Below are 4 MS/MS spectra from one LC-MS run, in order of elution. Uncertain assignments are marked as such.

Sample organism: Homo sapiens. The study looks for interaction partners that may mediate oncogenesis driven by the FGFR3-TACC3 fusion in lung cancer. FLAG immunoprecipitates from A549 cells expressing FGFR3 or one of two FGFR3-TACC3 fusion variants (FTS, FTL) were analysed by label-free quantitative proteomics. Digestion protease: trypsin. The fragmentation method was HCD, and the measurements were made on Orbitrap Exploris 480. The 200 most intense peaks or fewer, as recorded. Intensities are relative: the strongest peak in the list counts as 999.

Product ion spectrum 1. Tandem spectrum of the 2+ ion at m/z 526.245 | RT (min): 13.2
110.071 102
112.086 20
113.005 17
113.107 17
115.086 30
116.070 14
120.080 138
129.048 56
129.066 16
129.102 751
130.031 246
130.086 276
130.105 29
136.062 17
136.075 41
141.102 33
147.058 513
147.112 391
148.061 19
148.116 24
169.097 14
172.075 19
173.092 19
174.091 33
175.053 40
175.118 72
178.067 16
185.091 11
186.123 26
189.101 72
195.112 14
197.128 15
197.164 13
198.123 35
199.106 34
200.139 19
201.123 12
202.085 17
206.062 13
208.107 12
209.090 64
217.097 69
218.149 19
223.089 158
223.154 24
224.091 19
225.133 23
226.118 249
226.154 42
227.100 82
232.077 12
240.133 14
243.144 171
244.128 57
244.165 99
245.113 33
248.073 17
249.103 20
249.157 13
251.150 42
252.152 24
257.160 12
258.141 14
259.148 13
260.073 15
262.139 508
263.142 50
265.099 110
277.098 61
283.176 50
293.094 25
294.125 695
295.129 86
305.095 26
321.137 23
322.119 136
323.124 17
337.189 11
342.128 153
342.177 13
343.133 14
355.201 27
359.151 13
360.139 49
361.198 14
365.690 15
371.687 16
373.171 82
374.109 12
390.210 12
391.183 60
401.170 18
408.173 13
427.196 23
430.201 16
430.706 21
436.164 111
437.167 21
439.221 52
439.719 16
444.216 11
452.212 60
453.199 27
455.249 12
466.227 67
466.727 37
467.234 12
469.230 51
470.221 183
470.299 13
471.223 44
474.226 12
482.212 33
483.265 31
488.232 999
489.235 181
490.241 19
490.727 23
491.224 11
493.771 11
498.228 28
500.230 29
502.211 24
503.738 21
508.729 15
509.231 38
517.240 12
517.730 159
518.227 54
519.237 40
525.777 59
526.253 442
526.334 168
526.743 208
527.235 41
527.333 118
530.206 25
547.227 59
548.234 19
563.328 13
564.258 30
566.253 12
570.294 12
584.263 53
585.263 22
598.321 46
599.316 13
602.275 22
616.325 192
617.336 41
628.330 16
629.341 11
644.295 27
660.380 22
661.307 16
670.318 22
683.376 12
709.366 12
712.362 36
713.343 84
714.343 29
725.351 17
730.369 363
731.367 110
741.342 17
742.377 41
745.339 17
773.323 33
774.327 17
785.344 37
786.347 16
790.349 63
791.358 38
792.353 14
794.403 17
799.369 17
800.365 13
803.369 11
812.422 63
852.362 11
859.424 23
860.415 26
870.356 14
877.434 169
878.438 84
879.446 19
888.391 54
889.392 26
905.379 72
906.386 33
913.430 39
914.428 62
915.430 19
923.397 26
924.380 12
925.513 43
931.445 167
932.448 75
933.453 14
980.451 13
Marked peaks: F immonium at 120.080, y1-H2O at 129.102, y1-NH3 at 130.086, y1-H2O iso1 at 130.105, a1 at 147.058, y1 at 147.112, a1 iso1 at 148.061, y1 iso1 at 148.116, int. PE-CO at 199.106, int. PE-H2O at 209.090, int. KP at 226.154, int. PE at 227.100, int. NK at 243.144, y2-H2O at 244.128, y2-NH3 at 245.113, y2 at 262.139, y2 iso1 at 263.142, a2 at 294.125, a2 iso1 at 295.129, b2 at 322.119, b2 iso1 at 323.124, int. PED at 342.128, int. PED iso1 at 343.133, y6^2+ at 365.690, y3-H2O at 373.171, int. FNK at 390.210, y3 at 391.183, a3 at 408.173, y7-NH3^2+ at 430.706, b3 at 436.164, b3 iso1 at 437.167, y7^2+ at 439.221, y7^2+ iso1 at 439.719, b7^2+ at 453.199, y4-H2O at 470.221, y4-H2O iso1 at 471.223, y4 at 488.232, y4 iso1 at 489.235, y4 iso2 at 490.241, prec-H2O^2+ at 517.240, prec-NH3^2+ at 517.730, prec-NH3^2+ iso1 at 518.227, b4-NH3 at 547.227, b4-NH3 iso1 at 548.234, b4 at 564.258, y5-H2O at 598.321, y5 at 616.325, b5 at 661.307, y6-H2O at 712.362, y6-NH3 at 713.343, y6-NH3 iso1 at 714.343, y6 at 730.369, y6 iso1 at 731.367, b6-NH3 at 773.323, b6-NH3 iso1 at 774.327, b6 at 790.349, b6 iso1 at 791.358, y7-H2O at 859.424, y7-NH3 at 860.415, y7 at 877.434, y7 iso1 at 878.438, y7 iso2 at 879.446, b7 at 905.379, b7 iso1 at 906.386
What it could be: {"C[+71.0371]FNKPEDK": "good"}
Source protein: Ubiquitin-ribosomal protein eS31 fusion protein (RPS27A, P62979)

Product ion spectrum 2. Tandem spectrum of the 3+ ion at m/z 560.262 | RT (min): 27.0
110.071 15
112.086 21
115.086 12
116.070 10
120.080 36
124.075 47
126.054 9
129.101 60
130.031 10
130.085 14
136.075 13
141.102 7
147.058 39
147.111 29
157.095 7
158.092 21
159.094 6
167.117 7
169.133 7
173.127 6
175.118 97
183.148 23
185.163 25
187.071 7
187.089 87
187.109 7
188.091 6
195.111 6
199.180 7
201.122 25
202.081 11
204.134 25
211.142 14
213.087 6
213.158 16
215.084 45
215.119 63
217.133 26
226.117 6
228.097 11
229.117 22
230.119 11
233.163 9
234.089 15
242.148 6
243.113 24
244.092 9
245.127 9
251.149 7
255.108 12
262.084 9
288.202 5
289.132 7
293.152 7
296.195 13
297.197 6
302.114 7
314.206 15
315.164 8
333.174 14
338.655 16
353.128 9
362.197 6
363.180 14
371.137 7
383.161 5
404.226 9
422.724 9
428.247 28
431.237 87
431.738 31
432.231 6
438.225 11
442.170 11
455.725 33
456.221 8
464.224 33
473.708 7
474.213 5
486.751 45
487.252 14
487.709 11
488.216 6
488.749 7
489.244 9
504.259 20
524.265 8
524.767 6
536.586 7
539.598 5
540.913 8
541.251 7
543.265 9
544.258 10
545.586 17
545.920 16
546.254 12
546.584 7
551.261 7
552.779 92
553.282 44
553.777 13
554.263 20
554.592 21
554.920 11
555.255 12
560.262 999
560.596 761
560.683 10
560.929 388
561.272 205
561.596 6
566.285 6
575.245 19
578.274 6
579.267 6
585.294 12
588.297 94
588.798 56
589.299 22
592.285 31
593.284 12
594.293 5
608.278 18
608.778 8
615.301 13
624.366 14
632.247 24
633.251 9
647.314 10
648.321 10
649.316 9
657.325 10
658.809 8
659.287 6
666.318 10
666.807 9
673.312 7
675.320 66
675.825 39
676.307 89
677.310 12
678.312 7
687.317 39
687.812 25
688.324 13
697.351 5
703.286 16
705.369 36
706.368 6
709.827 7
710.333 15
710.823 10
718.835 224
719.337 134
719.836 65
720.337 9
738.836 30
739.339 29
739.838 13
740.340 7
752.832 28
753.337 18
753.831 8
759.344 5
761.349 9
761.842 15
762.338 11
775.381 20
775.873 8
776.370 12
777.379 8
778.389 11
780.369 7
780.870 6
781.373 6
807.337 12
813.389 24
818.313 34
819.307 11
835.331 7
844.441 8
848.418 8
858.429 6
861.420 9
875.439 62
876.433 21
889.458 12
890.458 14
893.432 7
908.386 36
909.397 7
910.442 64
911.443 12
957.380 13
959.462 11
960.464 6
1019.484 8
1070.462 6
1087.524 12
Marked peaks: no assignments
What it could be: no peptide assigned

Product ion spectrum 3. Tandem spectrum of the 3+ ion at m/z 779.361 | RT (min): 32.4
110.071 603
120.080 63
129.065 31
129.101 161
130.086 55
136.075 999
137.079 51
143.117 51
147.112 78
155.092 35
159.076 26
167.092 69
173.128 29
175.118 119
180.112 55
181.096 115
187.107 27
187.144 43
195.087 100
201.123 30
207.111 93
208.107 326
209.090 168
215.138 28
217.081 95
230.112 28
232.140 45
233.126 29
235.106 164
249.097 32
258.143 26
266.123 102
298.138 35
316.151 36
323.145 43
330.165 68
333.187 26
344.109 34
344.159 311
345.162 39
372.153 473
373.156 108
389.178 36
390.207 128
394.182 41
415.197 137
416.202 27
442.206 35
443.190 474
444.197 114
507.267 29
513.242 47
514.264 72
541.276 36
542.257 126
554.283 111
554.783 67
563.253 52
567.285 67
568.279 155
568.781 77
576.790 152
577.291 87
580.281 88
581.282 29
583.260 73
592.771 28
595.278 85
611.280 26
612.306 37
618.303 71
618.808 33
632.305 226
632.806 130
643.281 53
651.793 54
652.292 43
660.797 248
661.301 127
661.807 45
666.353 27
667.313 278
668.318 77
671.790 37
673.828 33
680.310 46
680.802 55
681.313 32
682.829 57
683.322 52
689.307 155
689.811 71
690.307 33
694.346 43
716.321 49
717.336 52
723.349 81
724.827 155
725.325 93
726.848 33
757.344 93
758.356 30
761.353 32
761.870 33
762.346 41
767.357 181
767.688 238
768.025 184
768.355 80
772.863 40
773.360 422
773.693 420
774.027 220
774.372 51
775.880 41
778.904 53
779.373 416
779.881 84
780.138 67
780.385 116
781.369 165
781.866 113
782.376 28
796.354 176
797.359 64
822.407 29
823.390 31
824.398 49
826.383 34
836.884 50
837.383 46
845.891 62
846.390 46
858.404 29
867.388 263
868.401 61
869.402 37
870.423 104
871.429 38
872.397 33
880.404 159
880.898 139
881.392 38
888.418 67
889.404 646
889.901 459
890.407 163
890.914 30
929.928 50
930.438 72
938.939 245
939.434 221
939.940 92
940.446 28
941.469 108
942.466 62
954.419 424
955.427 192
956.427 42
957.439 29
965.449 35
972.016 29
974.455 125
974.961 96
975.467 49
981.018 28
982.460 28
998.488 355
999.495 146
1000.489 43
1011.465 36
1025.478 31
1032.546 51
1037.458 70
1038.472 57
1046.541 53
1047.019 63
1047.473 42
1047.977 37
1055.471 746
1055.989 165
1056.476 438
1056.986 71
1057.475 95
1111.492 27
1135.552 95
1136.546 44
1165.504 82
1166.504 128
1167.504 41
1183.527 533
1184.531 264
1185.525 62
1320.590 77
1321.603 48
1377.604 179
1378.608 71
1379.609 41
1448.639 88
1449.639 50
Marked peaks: H immonium at 110.071, int. AG at 129.065, Y immonium at 136.075, Y immonium iso1 at 137.079, int. SA at 159.076, int. GH-CO at 167.092, y1 at 175.118, int. VS at 187.107, int. GH at 195.087, int. YA-CO at 207.111, b2-H2O at 208.107, b2-NH3 at 209.090, int. SE at 217.081, int. QT at 230.112, y2 at 232.140, int. YA at 235.106, int. AVS at 258.143, int. HQ at 266.123, int. VSE-H2O at 298.138, int. VSE at 316.151, int. GHQ at 323.145, int. SEL at 330.165, y3 at 333.187, b3-NH3 at 372.153, b3-NH3 iso1 at 373.156, b3 at 389.178, y4 at 390.207, int. AGHQ at 394.182, b4-H2O at 442.206, b4-NH3 at 443.190, b4-NH3 iso1 at 444.197, b5-H2O at 541.276, b5-NH3 at 542.257, y5-NH3 at 563.253, b11-H2O^2+ at 568.279, b11-H2O^2+ iso1 at 568.781, y5 at 580.281, y5 iso1 at 581.282, y11-H2O^2+ at 583.260, b12-H2O^2+ at 632.305, b12-H2O^2+ iso1 at 632.806, y12-H2O^2+ at 651.793, y12-H2O^2+ iso1 at 652.292, y12^2+ at 660.797, y12^2+ iso1 at 661.301, y12^2+ iso2 at 661.807, y6 at 667.313, y6 iso1 at 668.318, y13-H2O^2+ at 680.310, y13-NH3^2+ at 680.802, b13-H2O^2+ at 682.829, y13^2+ at 689.307, y13^2+ iso1 at 689.811, y13^2+ iso2 at 690.307, y14-NH3^2+ at 716.321, y14^2+ at 724.827, y14^2+ iso1 at 725.325, b7-H2O at 757.344, b15-H2O^2+ at 761.870, y15-NH3^2+ at 772.863, prec-H2O^3+ at 773.360, prec-H2O^3+ iso1 at 773.693, prec-H2O^3+ iso2 at 774.027, y15^2+ at 781.369, y15^2+ iso1 at 781.866, y7 at 796.354, y7 iso1 at 797.359, b16-H2O^2+ at 826.383, y16-H2O^2+ at 836.884, y16-H2O^2+ iso1 at 837.383, y16^2+ at 845.891, y16^2+ iso1 at 846.390, y8 at 867.388, b8-H2O at 870.423, b8-H2O iso1 at 871.429, y17-H2O^2+ at 880.404, y17-H2O^2+ iso1 at 880.898, y17-H2O^2+ iso2 at 881.392, y17^2+ at 889.404, y17^2+ iso1 at 889.901, y17^2+ iso2 at 890.407, y17^2+ iso3 at 890.914, y18-H2O^2+ at 929.928, y18-H2O^2+ iso1 at 930.438, y18^2+ at 938.939, y18^2+ iso1 at 939.434, y18^2+ iso2 at 939.940, y18^2+ iso3 at 940.446, b9-H2O at 941.469, b9-H2O iso1 at 942.466, y9 at 954.419, y9 iso1 at 955.427, y9 iso2 at 956.427, y19-H2O^2+ at 965.449, y19^2+ at 974.455, y19^2+ iso1 at 974.961, y19^2+ iso2 at 975.467, b10-H2O at 998.488, b10-H2O iso1 at 999.495, y10-H2O at 1037.458, y20-NH3^2+ at 1047.473, y20-NH3^2+ iso1 at 1047.977, y10 at 1055.471, y20^2+ at 1055.989, y10 iso1 at 1056.476, y10 iso2 at 1057.475, b11-H2O at 1135.552, b11-H2O iso1 at 1136.546, y11-H2O at 1165.504, y11-NH3 at 1166.504, y11-NH3 iso1 at 1167.504, y11 at 1183.527, y11 iso1 at 1184.531, y11 iso2 at 1185.525, y12 at 1320.590, y12 iso1 at 1321.603, y13 at 1377.604, y13 iso1 at 1378.608, y13 iso2 at 1379.609, y14 at 1448.639, y14 iso1 at 1449.639
What it could be: {"QPYAVSELAGHQTSAESW[Trp->Kynurenin]GTGR": "good"}
Formula: C99H150N30O36
Explained intensity: 77%
Source protein: Large ribosomal subunit protein uL4 (RPL4, P36578)

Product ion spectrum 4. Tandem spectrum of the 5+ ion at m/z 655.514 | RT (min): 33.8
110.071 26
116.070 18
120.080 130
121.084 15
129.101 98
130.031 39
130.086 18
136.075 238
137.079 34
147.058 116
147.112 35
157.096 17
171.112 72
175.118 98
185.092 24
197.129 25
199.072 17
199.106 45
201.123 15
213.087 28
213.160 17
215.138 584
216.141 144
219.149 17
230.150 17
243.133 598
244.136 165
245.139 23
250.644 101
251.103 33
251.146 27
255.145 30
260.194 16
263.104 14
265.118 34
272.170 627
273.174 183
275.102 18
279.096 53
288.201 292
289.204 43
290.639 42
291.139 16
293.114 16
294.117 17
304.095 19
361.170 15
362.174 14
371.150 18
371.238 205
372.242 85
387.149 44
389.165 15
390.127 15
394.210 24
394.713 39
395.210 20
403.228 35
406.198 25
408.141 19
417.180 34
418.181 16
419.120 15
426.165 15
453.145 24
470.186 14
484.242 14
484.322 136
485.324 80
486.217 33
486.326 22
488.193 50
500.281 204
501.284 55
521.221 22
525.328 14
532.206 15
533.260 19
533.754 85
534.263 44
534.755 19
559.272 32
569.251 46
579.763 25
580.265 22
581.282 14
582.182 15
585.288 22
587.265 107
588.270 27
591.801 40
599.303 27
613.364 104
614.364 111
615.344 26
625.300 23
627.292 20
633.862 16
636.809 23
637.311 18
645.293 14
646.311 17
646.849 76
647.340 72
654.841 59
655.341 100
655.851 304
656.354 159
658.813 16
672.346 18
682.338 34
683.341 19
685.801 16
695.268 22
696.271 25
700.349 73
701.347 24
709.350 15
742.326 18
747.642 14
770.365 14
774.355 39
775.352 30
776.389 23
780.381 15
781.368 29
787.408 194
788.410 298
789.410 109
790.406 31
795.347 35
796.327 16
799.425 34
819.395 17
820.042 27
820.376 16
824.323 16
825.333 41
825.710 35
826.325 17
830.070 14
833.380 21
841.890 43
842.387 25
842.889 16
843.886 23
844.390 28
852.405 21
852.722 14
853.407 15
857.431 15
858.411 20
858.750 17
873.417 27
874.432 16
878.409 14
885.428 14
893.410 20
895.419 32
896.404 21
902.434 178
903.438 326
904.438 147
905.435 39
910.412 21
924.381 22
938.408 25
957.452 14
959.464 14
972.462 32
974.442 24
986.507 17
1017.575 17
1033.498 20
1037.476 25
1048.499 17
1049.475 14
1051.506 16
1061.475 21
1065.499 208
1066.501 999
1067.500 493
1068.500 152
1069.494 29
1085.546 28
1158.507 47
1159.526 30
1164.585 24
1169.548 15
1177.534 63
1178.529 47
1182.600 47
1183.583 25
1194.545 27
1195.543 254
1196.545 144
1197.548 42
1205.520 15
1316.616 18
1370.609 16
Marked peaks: H immonium at 110.071, F immonium at 120.080, F immonium iso1 at 121.084, Y immonium at 136.075, Y immonium iso1 at 137.079, a2 at 171.112, y1 at 175.118, b2 at 199.106, y4^2+ at 250.644, y4^2+ iso1 at 251.146, y2 at 288.201, y2 iso1 at 289.204, int. PSSD at 387.149, int. SSDV at 389.165, y3 at 403.228, int. FDY at 426.165, b5-H2O at 470.186, int. PSSDV at 486.217, b5 at 488.193, y4 at 500.281, y4 iso1 at 501.284, a6 at 559.272, b6-H2O at 569.251, y10^2+ at 579.763, y10^2+ iso1 at 580.265, b6 at 587.265, b6 iso1 at 588.270, int. PSSDVL at 599.303, b7-H2O at 682.338, b7-H2O iso1 at 683.341, y12^2+ at 685.801, b7 at 700.349, b7 iso1 at 701.347, y6-H2O at 770.365, b8 at 799.425, y15-NH3^2+ at 833.380, y15^2+ at 841.890, y15^2+ iso1 at 842.387, y15^2+ iso2 at 842.889, y22^3+ at 858.411, y22^3+ iso1 at 858.750, y16^2+ at 910.412, b26^3+ at 957.452, y8 at 974.442, b28^3+ at 1033.498, y9 at 1061.475, y10 at 1158.507, b22-H2O^2+ at 1169.548, y12 at 1370.609
What it could be: {"TPSSDVLVFDYTKHPSKPDPSGEC[+71.0371]NPDLR as its M+1 isotope": "good"}
Source protein: Histone-binding protein RBBP4 (RBBP4, Q09028)